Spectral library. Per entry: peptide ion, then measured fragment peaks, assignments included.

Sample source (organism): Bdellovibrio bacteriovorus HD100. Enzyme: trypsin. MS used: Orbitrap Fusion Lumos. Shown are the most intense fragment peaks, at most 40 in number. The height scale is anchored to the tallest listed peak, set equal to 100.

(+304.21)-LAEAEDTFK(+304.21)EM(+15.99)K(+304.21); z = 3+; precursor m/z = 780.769
mz[226.809]=8
mz[226.825]=100
mz[230.170]=8
mz[265.715]=5
mz[297.009]=5
mz[305.215]=11 "tag ion"
mz[388.289]=5
mz[390.302]=7 "a1"
mz[418.298]=14 "b1"
mz[451.320]=18 "y1"
mz[489.338]=5 "b2"
mz[498.249]=5
mz[605.393]=7
mz[618.380]=8 "b3"
mz[649.385]=9
mz[655.900]=5
mz[669.727]=5
mz[745.417]=8
mz[759.437]=25 "p-64^3"
mz[759.770]=60 "p-64^3 iso1"
mz[807.452]=9 "b9^2"
mz[933.485]=11 "b6"
mz[1058.084]=6
mz[1058.583]=18
mz[1059.082]=28
mz[1061.088]=8
mz[1090.583]=12
mz[1093.583]=15
mz[1101.084]=5
mz[1155.927]=7
Chance of being right: 0.99

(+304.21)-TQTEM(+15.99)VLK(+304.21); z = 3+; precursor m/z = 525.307
mz[213.086]=9
mz[219.116]=14 "internal M(+15.99)V-28"
mz[226.825]=28
mz[230.170]=6
mz[247.111]=5 "internal M(+15.99)V"
mz[258.659]=5
mz[259.074]=5 "internal EM(+15.99)-18"
mz[277.085]=10 "internal EM(+15.99)"
mz[305.214]=12 "tag ion"
mz[309.182]=28
mz[318.187]=7
mz[365.192]=6
mz[373.703]=26
mz[388.253]=5
mz[388.288]=6
mz[406.261]=25 "b1"
mz[418.297]=5
mz[423.289]=5
mz[447.220]=16
mz[450.317]=5
mz[451.319]=100 "y1"
mz[459.765]=9
mz[489.334]=5
mz[505.329]=7
mz[506.330]=10 "a2"
mz[516.307]=9 "b2-18"
mz[534.320]=43 "b2"
mz[564.403]=82 "y2"
mz[595.372]=7
mz[607.374]=6 "a3"
mz[617.357]=20 "b3-18"
mz[618.372]=5
mz[635.367]=27 "b3"
mz[663.472]=25 "y3"
mz[736.415]=7 "a4"
mz[746.402]=7 "b4-18"
mz[746.509]=6 "y4-64"
mz[764.410]=59 "b4"
mz[847.448]=9 "b5-64"
mz[911.445]=25 "b5"
Chance of being right: 0.99

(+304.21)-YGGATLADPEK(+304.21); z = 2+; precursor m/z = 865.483
mz[226.822]=47
mz[230.170]=6
mz[233.180]=4
mz[305.215]=10 "tag ion"
mz[388.287]=6
mz[440.282]=7 "a1"
mz[451.320]=23 "y1"
mz[468.277]=17 "b1"
mz[497.245]=3
mz[525.297]=7 "b2"
mz[580.361]=3 "y2"
mz[582.320]=5 "b3"
mz[625.363]=5 "a4"
mz[653.358]=10 "b4"
mz[676.413]=4
mz[677.414]=100 "y3"
mz[726.402]=3
mz[745.379]=3
mz[754.408]=12 "b5"
mz[792.441]=10 "y4"
mz[816.947]=3
mz[839.493]=3 "a6"
mz[849.476]=3 "b6-18"
mz[856.476]=3 "p-18^2"
mz[863.478]=8 "y5"
mz[867.491]=13 "b6"
mz[892.419]=4
mz[938.527]=11 "b7"
mz[1022.542]=4
mz[1035.542]=3 "b8-18"
mz[1052.544]=3
mz[1053.551]=69 "b8"
mz[1077.609]=4 "y7"
mz[1148.651]=3 "y8"
mz[1262.690]=4 "y10"
mz[1279.652]=4 "b10"
mz[1568.826]=9
mz[1569.824]=19
mz[1572.825]=11
mz[1574.841]=10
Chance of being right: 0.99

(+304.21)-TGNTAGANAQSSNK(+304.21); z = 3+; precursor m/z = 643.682
mz[141.776]=7
mz[226.822]=100
mz[330.685]=11
mz[339.692]=15
mz[366.204]=19
mz[388.289]=15
mz[403.720]=19
mz[439.239]=10
mz[442.640]=8
mz[451.321]=25 "y1"
mz[531.778]=17
mz[556.270]=8
mz[565.364]=27 "y2"
mz[634.360]=44
mz[636.037]=7
mz[652.397]=24 "y3"
mz[678.374]=17 "b4"
mz[739.423]=40 "y4"
mz[745.437]=10
mz[749.409]=18 "b5"
mz[787.365]=7
mz[806.437]=25 "b6"
mz[877.475]=18 "b7"
mz[965.214]=8
mz[1112.597]=9
mz[1359.181]=8
mz[1580.713]=8
Chance of being right: 0.99